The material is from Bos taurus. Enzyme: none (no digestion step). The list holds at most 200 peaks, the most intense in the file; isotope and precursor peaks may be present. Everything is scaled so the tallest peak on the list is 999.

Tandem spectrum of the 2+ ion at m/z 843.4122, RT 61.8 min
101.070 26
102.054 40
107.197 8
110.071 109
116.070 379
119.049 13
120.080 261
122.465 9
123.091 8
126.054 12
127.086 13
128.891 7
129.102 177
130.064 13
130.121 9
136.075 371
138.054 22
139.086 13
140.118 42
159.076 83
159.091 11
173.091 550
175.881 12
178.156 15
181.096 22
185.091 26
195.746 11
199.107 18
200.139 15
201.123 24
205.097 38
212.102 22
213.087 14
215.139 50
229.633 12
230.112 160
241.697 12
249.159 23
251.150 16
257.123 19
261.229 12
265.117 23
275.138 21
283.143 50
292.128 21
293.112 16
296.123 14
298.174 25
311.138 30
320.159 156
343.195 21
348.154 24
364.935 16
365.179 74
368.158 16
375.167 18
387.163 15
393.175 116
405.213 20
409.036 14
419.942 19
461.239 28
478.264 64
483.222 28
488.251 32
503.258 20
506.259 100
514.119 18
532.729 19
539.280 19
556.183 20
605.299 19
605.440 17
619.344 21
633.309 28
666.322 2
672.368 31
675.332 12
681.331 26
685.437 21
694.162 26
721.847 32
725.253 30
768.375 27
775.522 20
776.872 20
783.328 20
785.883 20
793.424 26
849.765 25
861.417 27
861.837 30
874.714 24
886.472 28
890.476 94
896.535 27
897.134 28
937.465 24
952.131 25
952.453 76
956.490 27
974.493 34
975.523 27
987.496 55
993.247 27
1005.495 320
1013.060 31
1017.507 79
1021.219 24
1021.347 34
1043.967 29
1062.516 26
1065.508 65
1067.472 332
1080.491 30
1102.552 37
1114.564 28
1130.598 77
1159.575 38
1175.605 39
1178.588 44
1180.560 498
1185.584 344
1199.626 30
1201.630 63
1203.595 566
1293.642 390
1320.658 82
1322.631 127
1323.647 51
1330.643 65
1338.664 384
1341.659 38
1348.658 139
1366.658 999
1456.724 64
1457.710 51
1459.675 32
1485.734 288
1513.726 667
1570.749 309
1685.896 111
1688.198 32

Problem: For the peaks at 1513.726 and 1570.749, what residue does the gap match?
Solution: Measured gap 57.023 versus residue mass 57.021: a match to glycine (G).

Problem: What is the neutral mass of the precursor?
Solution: Subtract 1.00728 from the m/z and multiply the result by 2: 1684.810 Da.

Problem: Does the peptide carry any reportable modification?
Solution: No, there is none to report.

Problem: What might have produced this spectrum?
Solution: TGAYLIDRDPTYFGP (confident)

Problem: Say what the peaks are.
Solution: 1366.658 [b12], 1513.726 [b13], 1203.595 [b11], 173.091 [y2], 1180.560 [y10], 1293.642 [y11], 1338.664 [a12], 116.070 [y1], 136.075 [Imm-Y], 1185.584 [b11-H2O], 1067.472 [y9], 1005.495 [b9], 1570.749 [b14], 1485.734 [a13], 120.080 [Imm-F], 230.112 [b3], 320.159 [y3], 1348.658 [b12-H2O], 393.175 [b4], 506.259 [b5], 890.476 [b8], 159.076 [b2], 952.453 [y8], 365.179 [a4], 478.264 [a5], 283.143 [internal YF-CO], 1175.605 [a11], 205.097 [internal FG], 1102.552 [b10], 488.251 [b5-H2O], 311.138 [internal YF], 483.222 [y4], 185.091 [internal DP-CO], 265.117 [internal TY], 181.096 [internal PT-H2O], 212.102 [b3-H2O], 292.128 [internal GAY], 619.344 [b6], 776.872 [b14-H2O^2], 785.883 [b14^2], 405.213 [internal GAYL], 199.107 [internal PT], 375.167 [b4-H2O], 368.158 [internal YFG], 387.163 [internal DRD], 213.087 [internal DP]

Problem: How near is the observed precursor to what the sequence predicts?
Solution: Against the calculated m/z of 843.4121, the error is +0.1 ppm.

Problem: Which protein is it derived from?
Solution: BTB/POZ domain-containing protein KCTD5 (KCTD5, A5PKG7), residues 87 to 101 (other genes whose proteins hold it: 2).